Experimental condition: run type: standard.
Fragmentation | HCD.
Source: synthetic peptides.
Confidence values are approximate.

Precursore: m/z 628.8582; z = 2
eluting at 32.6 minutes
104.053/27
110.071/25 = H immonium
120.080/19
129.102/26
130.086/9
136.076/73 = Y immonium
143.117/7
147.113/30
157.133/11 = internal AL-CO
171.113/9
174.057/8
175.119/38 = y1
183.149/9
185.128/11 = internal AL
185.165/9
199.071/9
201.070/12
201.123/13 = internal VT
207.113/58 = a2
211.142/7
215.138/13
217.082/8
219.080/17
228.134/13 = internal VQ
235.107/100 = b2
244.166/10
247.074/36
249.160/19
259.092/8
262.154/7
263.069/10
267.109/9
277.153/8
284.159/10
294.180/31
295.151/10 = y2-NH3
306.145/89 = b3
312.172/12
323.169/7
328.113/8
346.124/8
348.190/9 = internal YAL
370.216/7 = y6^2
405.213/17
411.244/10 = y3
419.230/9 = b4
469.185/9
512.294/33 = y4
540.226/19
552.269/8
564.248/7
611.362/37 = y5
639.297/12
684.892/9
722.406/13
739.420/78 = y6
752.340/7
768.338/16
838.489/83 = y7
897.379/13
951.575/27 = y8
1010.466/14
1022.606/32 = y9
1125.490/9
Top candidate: AYALVQVTVHR - secure
Molecular formula: C57H93N17O15
Share of listed intensity explained: 58%
Precursor neutral mass: 1255.702 Da
Stretches of unproven order: A1-Y2, V9-H10